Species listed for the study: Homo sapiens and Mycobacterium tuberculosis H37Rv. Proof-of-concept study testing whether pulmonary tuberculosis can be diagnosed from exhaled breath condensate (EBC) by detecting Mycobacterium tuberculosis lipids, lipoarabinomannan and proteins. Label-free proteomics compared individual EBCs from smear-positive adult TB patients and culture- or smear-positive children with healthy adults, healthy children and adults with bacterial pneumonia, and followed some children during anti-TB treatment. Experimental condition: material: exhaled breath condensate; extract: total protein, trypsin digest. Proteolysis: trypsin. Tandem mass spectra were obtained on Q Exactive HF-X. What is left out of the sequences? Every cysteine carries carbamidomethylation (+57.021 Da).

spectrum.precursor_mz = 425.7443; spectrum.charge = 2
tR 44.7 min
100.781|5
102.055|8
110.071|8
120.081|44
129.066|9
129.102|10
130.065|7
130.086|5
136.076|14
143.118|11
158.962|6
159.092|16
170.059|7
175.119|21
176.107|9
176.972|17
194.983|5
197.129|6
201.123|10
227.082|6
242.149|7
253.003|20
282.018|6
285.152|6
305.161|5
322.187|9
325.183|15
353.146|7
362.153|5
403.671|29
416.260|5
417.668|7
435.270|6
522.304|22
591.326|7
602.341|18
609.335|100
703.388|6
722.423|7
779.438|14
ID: AGISSLFR
Probability correct: 0.99
Lower-ranked matches: none
Modifications: none
Molecular formula: C38H63N11O11
Theoretical neutral mass: 849.4709 Da
Precursor error: +3.8 ppm
Intensity explained: 50%
Backbone bonds with an ion: 7 of 7
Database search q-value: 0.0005
Organism: Mycobacterium tuberculosis
Residues whose order the peaks leave open: none
Assigned peaks:
100.781|5 ?
102.055|8 ?
110.071|8 ?
120.081|44 imm(F)
129.066|9 b2
129.102|10 ?
130.065|7 ?
130.086|5 ?
136.076|14 ?
143.118|11 ?
158.962|6 ?
159.092|16 ?
170.059|7 ?
175.119|21 y1
176.107|9 ?
176.972|17 ?
194.983|5 ?
197.129|6 ?
201.123|10 IS internal
227.082|6 ?
242.149|7 b3
253.003|20 ?
282.018|6 ?
285.152|6 ?
305.161|5 y2-17
322.187|9 y2
325.183|15 ?
353.146|7 ?
362.153|5 ?
403.671|29 ?
416.260|5 ?
417.668|7 ?
435.270|6 y3
522.304|22 y4
591.326|7 y5-18
602.341|18 ?
609.335|100 y5
703.388|6 ?
722.423|7 y6
779.438|14 y7